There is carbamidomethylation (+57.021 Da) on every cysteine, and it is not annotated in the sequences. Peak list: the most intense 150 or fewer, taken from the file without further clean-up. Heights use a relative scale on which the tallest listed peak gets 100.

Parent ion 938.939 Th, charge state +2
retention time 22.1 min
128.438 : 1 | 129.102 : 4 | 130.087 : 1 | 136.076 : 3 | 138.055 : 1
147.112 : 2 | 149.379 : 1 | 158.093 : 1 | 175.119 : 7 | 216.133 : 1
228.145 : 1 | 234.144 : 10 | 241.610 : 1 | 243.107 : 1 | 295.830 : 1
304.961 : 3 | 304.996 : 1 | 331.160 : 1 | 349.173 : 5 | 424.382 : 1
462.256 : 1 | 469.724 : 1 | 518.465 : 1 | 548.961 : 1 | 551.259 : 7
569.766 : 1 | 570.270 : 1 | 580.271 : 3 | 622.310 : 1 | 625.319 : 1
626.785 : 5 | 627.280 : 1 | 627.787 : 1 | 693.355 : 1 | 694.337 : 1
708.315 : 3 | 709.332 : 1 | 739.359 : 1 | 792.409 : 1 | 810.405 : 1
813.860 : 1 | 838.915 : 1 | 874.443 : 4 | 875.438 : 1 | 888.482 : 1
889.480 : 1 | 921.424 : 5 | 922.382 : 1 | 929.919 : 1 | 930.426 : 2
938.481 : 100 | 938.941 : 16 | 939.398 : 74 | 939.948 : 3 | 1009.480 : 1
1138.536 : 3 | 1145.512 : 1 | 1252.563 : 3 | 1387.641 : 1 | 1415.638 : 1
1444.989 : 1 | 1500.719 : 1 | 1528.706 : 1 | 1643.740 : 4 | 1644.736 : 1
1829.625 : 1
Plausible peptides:
- RAHQESTQAENYLN(deam)SK | 99%
PTMs: deamidation on N14; Molecular formula: C77H121N25O30; Calculated mass: 1875.8711 Da; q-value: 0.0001; Source protein: Intraflagellar transport protein 43 homolog (Ift43, Q9DA69); Residues: 25-40; Order not fixed by the main ion series: R1-A2, H3-E5, T7-Q8
Fragment annotation: 129.102 -> y1-H2O+, 130.087 -> y1-NH3+, 136.076 -> imm. Y, 147.112 -> y1+, 216.133 -> y2-H2O+, 228.145 -> b2+, 234.144 -> y2+, 331.160 -> y3-H2O+, 349.173 -> y3+, 462.256 -> y4+, 469.724 -> b8++, 569.766 -> b10++, 570.270 -> b10++ M+1, 622.310 -> b5+, 625.319 -> y5+, 626.785 -> b11++, 708.315 -> b12++, 709.332 -> b6+, 739.359 -> y6+, 813.860 -> b14-NH3++, 921.424 -> b8-NH3+, 929.919 -> precursor-H2O++, 930.426 -> precursor-NH3++, 938.941 -> precursor++, 1009.480 -> b9+, 1138.536 -> b10+, 1252.563 -> b11+, 1387.641 -> a12+, 1415.638 -> b12+, 1500.719 -> a13+, 1528.706 -> b13+, 1643.740 -> b14+, 1644.736 -> b14+ M+1

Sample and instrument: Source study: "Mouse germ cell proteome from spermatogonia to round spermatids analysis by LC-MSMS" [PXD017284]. The material is from Mus musculus. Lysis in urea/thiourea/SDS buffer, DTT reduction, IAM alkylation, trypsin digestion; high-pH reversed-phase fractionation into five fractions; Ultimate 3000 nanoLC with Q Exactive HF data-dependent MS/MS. Recorded for this sample: material: male germ cells; time: round spermatids; fraction: fraction 1. The digestion used trypsin. Acquisition: HCD on Q Exactive HF.